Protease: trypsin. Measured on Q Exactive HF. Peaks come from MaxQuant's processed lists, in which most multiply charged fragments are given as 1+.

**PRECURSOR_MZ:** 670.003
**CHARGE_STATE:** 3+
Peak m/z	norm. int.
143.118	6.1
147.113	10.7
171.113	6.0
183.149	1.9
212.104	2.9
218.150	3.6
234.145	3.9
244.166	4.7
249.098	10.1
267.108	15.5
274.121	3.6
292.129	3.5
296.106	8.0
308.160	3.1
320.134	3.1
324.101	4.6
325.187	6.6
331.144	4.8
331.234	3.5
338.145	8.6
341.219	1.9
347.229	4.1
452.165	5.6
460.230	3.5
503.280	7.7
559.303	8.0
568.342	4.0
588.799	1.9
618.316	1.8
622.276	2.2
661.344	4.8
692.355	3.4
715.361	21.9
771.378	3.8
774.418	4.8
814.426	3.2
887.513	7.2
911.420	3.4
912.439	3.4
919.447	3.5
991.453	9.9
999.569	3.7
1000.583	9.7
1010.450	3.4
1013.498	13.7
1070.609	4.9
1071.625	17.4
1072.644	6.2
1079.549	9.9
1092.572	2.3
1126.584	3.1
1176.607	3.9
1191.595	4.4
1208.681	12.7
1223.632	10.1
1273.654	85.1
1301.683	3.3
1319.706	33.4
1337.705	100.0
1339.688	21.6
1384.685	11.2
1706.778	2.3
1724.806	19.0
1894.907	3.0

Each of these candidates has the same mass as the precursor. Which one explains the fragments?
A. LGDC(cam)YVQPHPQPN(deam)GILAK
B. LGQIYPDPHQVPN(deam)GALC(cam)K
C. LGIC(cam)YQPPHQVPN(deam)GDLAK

C.

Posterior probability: 99%
Fragment annotation: 1273.654 y12+; 715.361 y7+; 1724.806 y15+; 1384.685 y13-NH3+; 147.113 y1+; 1079.549 y10+; 559.303 int(PPHQV); 503.280 y5+; 325.187 int(QVP); 143.118 a2+; 171.113 b2+; 331.144 int(GIC(cam)); 1176.607 y11+; 218.150 y2+; 331.234 y3+; 919.447 y16++; 460.230 int(QPPH); 912.439 b8-NH3+; 692.355 y13-H2O++; 814.426 y8+; 1894.907 y17+; 1706.778 y15-H2O+; 588.799 y11++; 618.316 y6+